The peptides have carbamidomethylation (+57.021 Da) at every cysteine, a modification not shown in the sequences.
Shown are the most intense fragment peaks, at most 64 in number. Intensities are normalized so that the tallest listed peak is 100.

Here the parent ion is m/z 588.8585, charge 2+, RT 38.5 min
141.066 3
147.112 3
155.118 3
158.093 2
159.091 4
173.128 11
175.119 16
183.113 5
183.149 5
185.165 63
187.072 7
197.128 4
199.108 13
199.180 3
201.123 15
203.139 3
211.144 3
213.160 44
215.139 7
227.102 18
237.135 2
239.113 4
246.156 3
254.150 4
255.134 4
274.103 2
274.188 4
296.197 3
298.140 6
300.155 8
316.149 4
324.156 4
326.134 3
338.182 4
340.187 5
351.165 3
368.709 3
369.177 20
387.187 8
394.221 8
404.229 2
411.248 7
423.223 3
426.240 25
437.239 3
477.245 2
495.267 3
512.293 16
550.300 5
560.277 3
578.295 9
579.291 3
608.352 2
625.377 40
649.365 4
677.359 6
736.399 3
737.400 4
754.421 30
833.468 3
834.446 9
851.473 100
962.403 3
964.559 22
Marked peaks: 175.119: y1 +R | 274.188: y2 +V | 411.248: y3 +H | 512.293: y4 +T | 625.377: y5 +L | 754.421: y6 +E | 851.473: y7 +P | 426.240: y7^2 | 964.559: y8 +L | 213.160: b2 +VI | 158.093: y1-NH3 | 394.221: y3-NH3 | 495.267: y4-NH3 | 608.352: y5-NH3 | 737.400: y6-NH3 | 368.709: y6-H2O^2 | 833.468: y7-H2O | 834.446: y7-NH3 | 185.165: a2 | 183.149: LP-CO internal | 197.128: LT-H2O internal | 199.108: PE-CO internal | 211.144: LP internal | 215.139: LT internal | 227.102: PE internal | 237.135: HV internal | 239.113: TH internal | 338.182: THV internal | 340.187: LPE internal | 578.295: PELTH internal | 677.359: PELTHV internal
Call: VILPELTHVR - 0.99
Theoretical neutral mass: 1175.7026 Da; Mass error: -0.2 ppm; Cleavages seen: 8 of 9; Source protein: Cytochrome c oxidase subunit 2 (cox2, I6NM95); Protein positions: 166-175; Species: Madurella mycetomatis; Observed mass: 1175.702 Da

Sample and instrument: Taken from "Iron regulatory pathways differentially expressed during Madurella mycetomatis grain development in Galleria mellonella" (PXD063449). The sample is from Madurella mycetomatis. The sample: strain: MM55; material: mycelia; treatment: iron limitation; time: 7 days; medium: iron-deplete yeast nitrogen base with glucose and glutamine, pH 6.5; extract: SDS lysate, FASP tryptic digest. Protease: trypsin. Which instrument and fragmentation? Q Exactive and HCD.